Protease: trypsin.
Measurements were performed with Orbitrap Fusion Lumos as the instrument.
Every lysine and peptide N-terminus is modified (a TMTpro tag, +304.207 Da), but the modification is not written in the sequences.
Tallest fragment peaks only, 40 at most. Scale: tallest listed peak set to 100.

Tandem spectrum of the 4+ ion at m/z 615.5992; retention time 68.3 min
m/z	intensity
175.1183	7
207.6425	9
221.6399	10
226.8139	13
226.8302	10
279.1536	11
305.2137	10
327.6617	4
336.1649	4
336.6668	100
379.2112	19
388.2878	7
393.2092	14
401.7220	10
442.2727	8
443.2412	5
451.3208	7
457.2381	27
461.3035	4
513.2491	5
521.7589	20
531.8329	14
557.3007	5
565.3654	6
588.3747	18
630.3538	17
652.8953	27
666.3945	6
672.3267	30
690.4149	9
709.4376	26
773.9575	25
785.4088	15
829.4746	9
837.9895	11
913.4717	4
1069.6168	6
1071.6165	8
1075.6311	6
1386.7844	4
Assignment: HDDLQELELKGGEVIR
ID confidence: near certain
PTMs: only the fixed ones | Chemical formula: C95[13C]14H181N25[15N]4O34 | Theoretical neutral mass: 2458.3677 Da | Error: +0.0 ppm | Bonds covered: 11 of 15 | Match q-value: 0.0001 | Neutral mass: 2458.368 Da | Residues whose order the peaks leave open: G11-I15
Ions assigned:
mz,ion
175.1183,y1 +R
630.3538,y6
531.8329,y7++ +K
588.3747,y8++ +L
652.8953,y9++ +E
709.4376,y10++ +L
773.9575,y11++ +E
837.9895,y12++ +Q
442.2727,b1 +H
221.6399,b1++
557.3007,b2 +D
279.1536,b2++
672.3267,b3 +D
336.6668,b3++
785.4088,b4 +L
393.2092,b4++
913.4717,b5 +Q
457.2381,b5++
521.7589,b6++ +E
829.4746,y12-NH3++
327.6617,b3-H2O++
513.2491,b6-NH3++
305.2137,tag ion